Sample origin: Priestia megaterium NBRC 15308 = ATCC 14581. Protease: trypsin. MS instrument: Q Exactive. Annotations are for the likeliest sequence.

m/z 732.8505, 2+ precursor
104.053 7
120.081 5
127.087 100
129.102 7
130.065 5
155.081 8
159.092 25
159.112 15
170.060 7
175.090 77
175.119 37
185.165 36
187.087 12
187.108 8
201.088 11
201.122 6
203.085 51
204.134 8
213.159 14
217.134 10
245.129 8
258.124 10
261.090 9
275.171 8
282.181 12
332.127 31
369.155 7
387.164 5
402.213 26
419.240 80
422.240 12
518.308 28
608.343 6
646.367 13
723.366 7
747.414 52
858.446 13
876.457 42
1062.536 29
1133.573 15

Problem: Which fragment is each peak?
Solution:
ion	m/z
imm M	104.053
imm F	120.081
imm W	159.092
a2	175.090
y1	175.119
EA internal	201.088
b2	203.085
PF-CO internal	217.134
PF internal	245.129
AW internal	258.124
ME internal	261.090
b3	332.127
EAW-H2O internal	369.155
EAW internal	387.164
y3-NH3	402.213
y3	419.240
y4	518.308
y5	646.367
y6	747.414
y7-H2O	858.446
y7	876.457
y8	1062.536
y9	1133.573

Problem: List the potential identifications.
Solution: AMEAWETQVPFR
Reliability: secure